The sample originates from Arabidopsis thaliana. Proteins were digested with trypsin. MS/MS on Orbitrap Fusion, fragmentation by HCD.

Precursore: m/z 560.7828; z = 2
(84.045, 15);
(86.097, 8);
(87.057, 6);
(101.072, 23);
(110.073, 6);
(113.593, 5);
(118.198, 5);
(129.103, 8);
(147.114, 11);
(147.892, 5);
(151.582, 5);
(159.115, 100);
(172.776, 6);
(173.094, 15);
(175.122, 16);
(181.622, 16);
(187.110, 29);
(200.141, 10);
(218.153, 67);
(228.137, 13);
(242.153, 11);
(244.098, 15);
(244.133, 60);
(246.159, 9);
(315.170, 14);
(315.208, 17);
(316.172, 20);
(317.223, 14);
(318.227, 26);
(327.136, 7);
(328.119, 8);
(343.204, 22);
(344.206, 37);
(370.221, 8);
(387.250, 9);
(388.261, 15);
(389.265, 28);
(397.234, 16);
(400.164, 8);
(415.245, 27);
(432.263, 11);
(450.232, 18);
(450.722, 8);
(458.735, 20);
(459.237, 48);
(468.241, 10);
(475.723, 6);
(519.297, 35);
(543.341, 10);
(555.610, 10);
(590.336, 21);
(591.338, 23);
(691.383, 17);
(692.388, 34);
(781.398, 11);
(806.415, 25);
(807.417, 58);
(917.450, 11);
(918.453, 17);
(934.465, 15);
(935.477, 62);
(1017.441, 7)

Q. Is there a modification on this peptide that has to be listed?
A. No.

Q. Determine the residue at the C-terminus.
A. Arginine (R)

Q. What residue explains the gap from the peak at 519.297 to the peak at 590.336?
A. Taking the difference yields 71.039, in agreement with alanine (A), residue mass 71.037.

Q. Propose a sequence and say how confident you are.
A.
1. SVQDTASSVAR [very strong]

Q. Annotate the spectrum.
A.
a2 159.115
y5 519.297
b2 187.110
y8 806.415
Q immonium 101.072
y6 590.336
y9-H2O 2+ 458.735
y7 691.383
y1 175.122
Q-NH3 immonium 84.045
y9 934.465
b3 315.170
y9-NH3 917.450
y4 432.263
y2 246.159